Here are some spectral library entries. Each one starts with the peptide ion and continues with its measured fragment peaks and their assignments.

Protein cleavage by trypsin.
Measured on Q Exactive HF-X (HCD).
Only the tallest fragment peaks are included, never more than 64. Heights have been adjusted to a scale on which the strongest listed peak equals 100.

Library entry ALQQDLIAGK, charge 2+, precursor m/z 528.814
```
picco 101.073 int. 22.2 (immonium Q)
picco 102.057 int. 22.2
picco 129.068 int. 6.8
picco 129.104 int. 35.3 (y1-H2O)
picco 130.088 int. 18.2 (y1-NH3)
picco 136.078 int. 7.1
picco 147.115 int. 34.2 (y1)
picco 157.136 int. 65.1 (a2)
picco 173.058 int. 7.9
picco 175.121 int. 13.8
picco 183.116 int. 7.6
picco 185.131 int. 22.5 (b2)
picco 187.074 int. 13.0
picco 198.090 int. 6.9
picco 199.074 int. 7.1
picco 201.093 int. 13.4
picco 201.126 int. 100.0
picco 204.137 int. 17.6 (y2)
picco 216.102 int. 7.1
picco 216.137 int. 12.0
picco 223.110 int. 7.0
picco 229.121 int. 64.5
picco 234.148 int. 50.9
picco 244.096 int. 24.4
picco 251.106 int. 14.4
picco 269.128 int. 22.8
picco 275.175 int. 30.1 (y3)
picco 287.139 int. 12.1
picco 289.166 int. 19.2
picco 300.159 int. 16.6
picco 301.192 int. 8.2
picco 347.233 int. 15.9
picco 355.128 int. 14.3
picco 373.141 int. 11.0
picco 388.259 int. 11.8 (y4)
picco 402.251 int. 30.2
picco 427.746 int. 27.2 (y8-H2O^2+)
picco 468.215 int. 8.3
picco 476.276 int. 7.3
picco 505.791 int. 9.4
picco 515.337 int. 72.0
picco 586.843 int. 21.8
picco 614.407 int. 61.5
picco 615.400 int. 8.0
picco 616.376 int. 13.7 (y6)
picco 643.385 int. 16.5
picco 678.906 int. 91.9
picco 725.437 int. 7.9
picco 726.424 int. 7.8 (y7-H2O)
picco 727.405 int. 8.2 (y7-NH3)
picco 734.423 int. 8.0
picco 743.442 int. 93.7
picco 743.929 int. 24.4
picco 768.448 int. 11.4
picco 814.491 int. 26.6
picco 846.504 int. 9.2
picco 855.470 int. 15.6 (y8-NH3)
picco 871.512 int. 25.7
picco 872.498 int. 20.0 (y8)
picco 881.527 int. 8.2
picco 939.548 int. 7.3
picco 982.584 int. 7.1
picco 986.540 int. 10.3
picco 1010.578 int. 39.6
```
Estimated confidence: near certain, 99%

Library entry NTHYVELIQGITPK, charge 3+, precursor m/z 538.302
```
picco 101.073 int. 17.4 (immonium Q)
picco 102.056 int. 7.5 (immonium E)
picco 110.073 int. 7.6 (immonium H)
picco 120.082 int. 10.1
picco 129.104 int. 26.4 (y1-H2O)
picco 130.088 int. 6.1 (y1-NH3)
picco 136.077 int. 5.4 (immonium Y)
picco 147.115 int. 18.2 (y1)
picco 186.090 int. 4.1 (int. QG)
picco 199.183 int. 6.7
picco 215.142 int. 5.8 (int. IT)
picco 216.926 int. 4.4
picco 226.122 int. 7.6
picco 226.158 int. 16.6 (y2-H2O)
picco 242.153 int. 7.1 (int. IQ)
picco 244.169 int. 94.7 (y2)
picco 254.153 int. 8.1
picco 294.153 int. 4.5
picco 299.175 int. 10.3 (int. IQG)
picco 300.952 int. 5.4
picco 301.133 int. 5.0 (int. HY)
picco 301.191 int. 8.3
picco 313.191 int. 24.2 (y6-H2O^2+)
picco 322.196 int. 6.6 (y6^2+)
picco 335.150 int. 6.0 (b3-H2O)
picco 345.218 int. 33.3 (y3)
picco 353.162 int. 21.6 (b3)
picco 364.203 int. 4.9
picco 372.673 int. 5.2 (b6^2+)
picco 378.740 int. 5.5 (y7^2+)
picco 382.215 int. 9.5
picco 383.196 int. 13.1
picco 400.225 int. 9.2 (int. QGIT)
picco 406.710 int. 6.6
picco 415.220 int. 7.2
picco 429.217 int. 5.6 (b7^2+)
picco 458.302 int. 4.8 (y4)
picco 480.310 int. 7.8
picco 488.230 int. 5.7 (a4)
picco 515.325 int. 81.8 (y5)
picco 516.226 int. 30.3 (b4)
picco 522.298 int. 4.9
picco 529.247 int. 5.3 (int. HYVE)
picco 615.295 int. 28.2 (b5)
picco 621.366 int. 4.2
picco 625.375 int. 18.8 (y6-H2O)
picco 626.359 int. 60.4 (y6-NH3)
picco 642.329 int. 5.0
picco 643.386 int. 96.4 (y6)
picco 716.341 int. 5.2 (a6)
picco 716.484 int. 6.4
picco 727.315 int. 10.7 (b6-NH3)
picco 744.340 int. 100.0 (b6)
picco 756.472 int. 17.2 (y7)
picco 758.355 int. 4.6
picco 801.489 int. 5.2
picco 829.424 int. 11.9
picco 830.478 int. 4.5
picco 831.515 int. 17.5
picco 839.407 int. 9.4 (b7-H2O)
picco 840.403 int. 11.0 (b7-NH3)
picco 857.426 int. 87.3 (b7)
picco 962.452 int. 5.9
picco 970.507 int. 7.3 (b8)
```
Estimated confidence: near certain, 99%